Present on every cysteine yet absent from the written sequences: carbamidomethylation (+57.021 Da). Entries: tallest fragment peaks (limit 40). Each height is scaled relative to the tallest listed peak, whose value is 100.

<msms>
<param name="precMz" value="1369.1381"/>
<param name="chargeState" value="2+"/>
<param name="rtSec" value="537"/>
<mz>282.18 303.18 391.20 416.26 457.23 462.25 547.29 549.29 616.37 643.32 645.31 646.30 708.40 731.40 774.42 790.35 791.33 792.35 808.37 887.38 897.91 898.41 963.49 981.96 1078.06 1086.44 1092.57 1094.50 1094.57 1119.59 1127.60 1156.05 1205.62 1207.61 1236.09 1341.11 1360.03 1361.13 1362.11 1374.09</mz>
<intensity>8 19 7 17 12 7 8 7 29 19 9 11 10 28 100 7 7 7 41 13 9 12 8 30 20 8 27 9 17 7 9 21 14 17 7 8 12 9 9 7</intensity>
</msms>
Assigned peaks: y2 +QR (303.18), y3 +L (416.26), y5 +SI (616.37), y6 +N[Deamidated] (731.40), y9 +PTY (1092.57), y10 +D (1207.61), b6 (645.31), b7 +Y (808.37), b7-H2O (790.35), b7-NH3 (791.33)
Candidate: IGTCVNYPFYNNSDPTYN[Deamidated]SILQR 0.90
PTMs: deamidation on N18 | Monoisotopic mass: 2736.2490 Da | Error: +4.6 ppm | Matched intensity: 32% | Cleavages seen: 8 of 22 | Source protein: Endo-1,4-beta-xylanase Z (xynZ, P10478) | Residues: 529-551 | Protein's organism: Acetivibrio thermocellus | Precursor neutral mass: 2736.262 Da

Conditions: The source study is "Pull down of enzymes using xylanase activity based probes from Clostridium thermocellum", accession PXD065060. Sample organism: Acetivibrio thermocellus DSM 2360. Recorded for this sample: strain: DSM 2360; material: secretome; medium: MTC medium with cellobiose. Proteolysis: trypsin. The spectra were recorded on timsTOF HT.